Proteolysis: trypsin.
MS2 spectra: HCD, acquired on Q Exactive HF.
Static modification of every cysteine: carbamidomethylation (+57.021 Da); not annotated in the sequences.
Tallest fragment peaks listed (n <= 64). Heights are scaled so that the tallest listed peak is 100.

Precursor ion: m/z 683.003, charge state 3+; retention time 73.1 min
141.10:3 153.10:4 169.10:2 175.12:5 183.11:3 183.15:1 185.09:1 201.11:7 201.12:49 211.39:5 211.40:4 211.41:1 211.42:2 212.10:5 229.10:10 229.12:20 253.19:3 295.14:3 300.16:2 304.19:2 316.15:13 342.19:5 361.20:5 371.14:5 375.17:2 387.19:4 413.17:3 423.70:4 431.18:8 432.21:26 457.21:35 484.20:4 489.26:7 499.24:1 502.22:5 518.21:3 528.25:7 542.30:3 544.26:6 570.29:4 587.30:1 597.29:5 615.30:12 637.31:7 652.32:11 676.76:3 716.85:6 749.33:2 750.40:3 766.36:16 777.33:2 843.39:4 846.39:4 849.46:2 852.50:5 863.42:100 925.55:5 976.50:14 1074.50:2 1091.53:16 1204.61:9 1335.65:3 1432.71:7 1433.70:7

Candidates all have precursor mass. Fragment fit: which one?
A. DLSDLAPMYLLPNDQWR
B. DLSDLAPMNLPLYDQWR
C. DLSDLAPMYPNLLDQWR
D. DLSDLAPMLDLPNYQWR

Candidate D, DLSDLAPMLDLPNYQWR. Tally of matched b and y ions: 13 for A, 13 for B, 13 for C and 19 for D.

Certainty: very strong, 99%
Labelled peaks: 141.10 int. AP-CO, 169.10 int. AP, 175.12 y1+, 201.11 int. PM-CO, 201.12 a2+, 212.10 int. PN, 229.10 int. PM, 229.12 b2+, 300.16 int. DLA, 316.15 b3+, 342.19 int. PML, 361.20 y2+, 375.17 int. PNY, 387.19 int. SDLA, 413.17 b4-H2O+, 423.70 y6-NH3++, 431.18 b4+, 432.21 y6++, 457.21 int. PMLD, 489.26 y3+, 544.26 b5+, 570.29 int. PMLDL, 587.30 a6+, 597.29 b6-H2O+, 615.30 b6+, 652.32 y4+, 716.85 y11++, 749.33 y5-NH3+, 766.36 y5+, 843.39 b8+, 846.39 y6-NH3+, 863.42 y6+, 976.50 y7+, 1074.50 y8-NH3+, 1091.53 y8+, 1204.61 y9+, 1335.65 y10+, 1432.71 y11+, 1433.70 y11+ M+1